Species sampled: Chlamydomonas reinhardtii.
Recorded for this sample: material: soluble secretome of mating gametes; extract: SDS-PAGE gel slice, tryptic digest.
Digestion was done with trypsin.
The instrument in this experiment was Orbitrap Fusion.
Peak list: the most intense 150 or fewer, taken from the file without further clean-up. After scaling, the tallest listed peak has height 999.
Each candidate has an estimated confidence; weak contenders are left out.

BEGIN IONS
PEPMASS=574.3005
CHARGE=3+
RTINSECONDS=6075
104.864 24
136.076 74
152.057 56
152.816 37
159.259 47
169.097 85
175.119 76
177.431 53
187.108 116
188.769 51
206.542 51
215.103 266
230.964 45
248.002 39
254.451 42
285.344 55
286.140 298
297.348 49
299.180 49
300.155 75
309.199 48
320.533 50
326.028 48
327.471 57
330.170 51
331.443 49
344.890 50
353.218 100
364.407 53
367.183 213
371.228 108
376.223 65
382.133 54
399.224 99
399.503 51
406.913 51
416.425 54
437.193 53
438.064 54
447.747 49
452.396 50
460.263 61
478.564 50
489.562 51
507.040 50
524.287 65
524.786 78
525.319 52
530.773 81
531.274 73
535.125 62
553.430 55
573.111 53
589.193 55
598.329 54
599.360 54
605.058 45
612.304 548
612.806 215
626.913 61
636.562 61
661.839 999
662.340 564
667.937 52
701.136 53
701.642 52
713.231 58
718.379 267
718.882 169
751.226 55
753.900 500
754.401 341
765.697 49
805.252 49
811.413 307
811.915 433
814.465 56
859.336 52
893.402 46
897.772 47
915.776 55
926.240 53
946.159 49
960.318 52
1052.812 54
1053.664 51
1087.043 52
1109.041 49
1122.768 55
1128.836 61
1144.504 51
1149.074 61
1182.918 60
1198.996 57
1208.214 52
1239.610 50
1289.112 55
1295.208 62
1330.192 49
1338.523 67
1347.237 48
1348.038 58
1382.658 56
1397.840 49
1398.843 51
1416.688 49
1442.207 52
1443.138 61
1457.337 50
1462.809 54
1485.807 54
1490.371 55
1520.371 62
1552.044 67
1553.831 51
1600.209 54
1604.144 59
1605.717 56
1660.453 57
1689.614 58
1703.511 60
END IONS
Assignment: VDAIVYLVDSADRER
Confidence: high, 99%
Modified residues: none | Calculated mass: 1719.8792 Da | Precursor error: +0.3 ppm | Bond coverage: 9 of 14 | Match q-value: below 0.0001 | Source protein: Uncharacterized protein (CHLRE_11g468300v5, A8JC30) | Species: Chlamydomonas reinhardtii | Neutral mass: 1719.880 Da
Fragment annotation:
- y1, 175.119
- y3, 460.263
- y6++, 367.183
- y9++, 530.773
- y10++, 612.304
- y11++, 661.839
- y12++, 718.379
- y13++, 753.900
- y14++, 811.413
- b2, 215.103
- b3, 286.140
- b4, 399.224
- a2, 187.108
- a4, 371.228
- int DAI, 300.155
- int IVY, 376.223
- imm(Y), 136.076
- y9++ 13C, 531.274
- y10++ 13C, 612.806
- y11++ 13C, 662.340
- y12++ 13C, 718.882
- y13++ 13C, 754.401
- y14++ 13C, 811.915